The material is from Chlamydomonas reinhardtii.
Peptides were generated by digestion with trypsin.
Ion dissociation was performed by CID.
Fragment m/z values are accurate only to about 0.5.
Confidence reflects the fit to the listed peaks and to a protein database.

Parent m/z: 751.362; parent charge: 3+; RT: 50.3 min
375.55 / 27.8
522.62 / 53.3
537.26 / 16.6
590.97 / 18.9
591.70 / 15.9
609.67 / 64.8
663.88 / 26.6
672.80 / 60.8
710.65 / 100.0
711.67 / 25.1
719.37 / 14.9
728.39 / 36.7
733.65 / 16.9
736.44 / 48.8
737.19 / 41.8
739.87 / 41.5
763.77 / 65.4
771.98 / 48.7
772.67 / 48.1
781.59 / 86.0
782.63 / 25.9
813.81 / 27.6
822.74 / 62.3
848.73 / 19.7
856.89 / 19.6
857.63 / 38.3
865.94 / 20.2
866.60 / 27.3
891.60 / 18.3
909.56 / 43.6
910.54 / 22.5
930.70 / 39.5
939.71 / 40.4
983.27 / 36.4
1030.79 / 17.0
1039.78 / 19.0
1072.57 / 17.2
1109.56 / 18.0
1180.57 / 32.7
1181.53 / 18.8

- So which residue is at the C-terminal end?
  It is arginine (R).

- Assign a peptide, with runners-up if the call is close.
  SRVNFDNFEAYQATSFSLR, probability 99%

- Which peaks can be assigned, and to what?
  375.55 y3+ | 522.62 y4+ | 537.26 y9++ | 590.97 b10++ | 609.67 y5+ | 672.80 b11++ | 710.65 y6+ | 711.67 y6+ iso1 | 719.37 b6+ | 736.44 b12++ | 771.98 b13++ | 781.59 y7+ | 782.63 y7+ iso1 | 813.81 b14-H2O++ | 822.74 b14++ | 865.94 b15++ | 891.60 y8-H2O+ | 909.56 y8+ | 910.54 y8+ iso1 | 939.71 b16++ | 983.27 b17++ | 1030.79 b18-H2O++ | 1039.78 b18++ | 1072.57 y9+ | 1109.56 b9+ | 1180.57 b10+ | 1181.53 b10+ iso1

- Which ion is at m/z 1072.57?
  For m/z 1072.57, the assignment is y9+: the last 9 residues (YQATSFSLR), charge 1+.